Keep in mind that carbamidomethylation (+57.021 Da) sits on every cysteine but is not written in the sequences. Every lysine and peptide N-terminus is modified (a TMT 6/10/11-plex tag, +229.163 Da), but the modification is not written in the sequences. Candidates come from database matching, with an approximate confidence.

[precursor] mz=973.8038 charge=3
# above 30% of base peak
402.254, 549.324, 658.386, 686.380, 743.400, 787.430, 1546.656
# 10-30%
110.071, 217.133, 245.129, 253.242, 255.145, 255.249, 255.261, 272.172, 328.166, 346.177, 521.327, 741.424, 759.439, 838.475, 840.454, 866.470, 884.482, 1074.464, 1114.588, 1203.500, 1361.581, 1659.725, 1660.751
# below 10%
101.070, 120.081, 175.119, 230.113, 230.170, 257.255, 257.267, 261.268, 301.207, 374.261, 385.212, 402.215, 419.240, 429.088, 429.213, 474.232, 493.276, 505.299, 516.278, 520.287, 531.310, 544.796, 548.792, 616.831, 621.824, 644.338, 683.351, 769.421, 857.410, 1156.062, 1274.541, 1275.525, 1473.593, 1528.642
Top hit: ATFHTPFTQLGQSAEGCSSYTFPR 99%
Elemental formula: C127[13C]4H192N33[15N]O40S; Intensity explained: 79%; Bonds covered: 19 of 23; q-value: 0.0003; From protein: Enoyl-CoA delta isomerase 2 (A0A3Q2DEZ3); Position in protein: 269-292; Measured neutral mass: 2918.390 Da; Residues the ladder does not order: T8-Q9, G11-Q12, G16-C17
Ions assigned:
* 101.070 = imm. Q
* 110.071 = imm. H
* 120.081 = imm. F
* 175.119 = y(1)+
* 217.133 = int(PF-CO)
* 230.113 = int(TQ)
* 230.170 = cleaved tag
* 245.129 = int(PF)
* 255.145 = y(2)-NH3+
* 272.172 = y(2)+
* 301.207 = b(1)+
* 328.166 = int(TPF-H2O)
* 346.177 = int(TPF)
* 374.261 = a(2)+
* 385.212 = b(5)-H2O++
* 402.215 = y(3)-NH3+
* 402.254 = b(2)+
* 419.240 = y(3)+
* 429.213 = y(7)++
* 474.232 = int(PFTQ)
* 516.278 = b(7)++
* 520.287 = y(4)+
* 521.327 = a(3)+
* 531.310 = b(3)-H2O+
* 549.324 = b(3)+
* 621.824 = b(9)-H2O++
* 644.338 = int(PFTQLG)
* 658.386 = a(4)+
* 683.351 = y(5)+
* 686.380 = b(4)+
* 759.439 = a(5)+
* 769.421 = b(5)-H2O+
* 787.430 = b(5)+
* 857.410 = y(7)+
* 866.470 = b(6)-H2O+
* 884.482 = b(6)+
* 1074.464 = y(9)+
* 1114.588 = b(8)-H2O+
* 1203.500 = y(10)+
* 1274.541 = y(11)+
* 1361.581 = y(12)+
* 1528.642 = y(14)-H2O+
* 1546.656 = y(14)+
* 1659.725 = y(15)+

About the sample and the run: Sample origin: Cyprinodon variegatus. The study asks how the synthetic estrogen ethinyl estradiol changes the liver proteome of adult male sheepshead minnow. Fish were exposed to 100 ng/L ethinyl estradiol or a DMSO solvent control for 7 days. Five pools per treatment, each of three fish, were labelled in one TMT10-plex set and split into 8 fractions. Recorded for this sample: run type: fraction series; material: liver; sex: male; TMT mix: 5 ethinyl estradiol 100 ng/L pools and 5 solvent control (DMSO) pools; time: 7 days exposure. For digestion, trypsin was used. The mass spectrometer was LTQ Orbitrap Elite.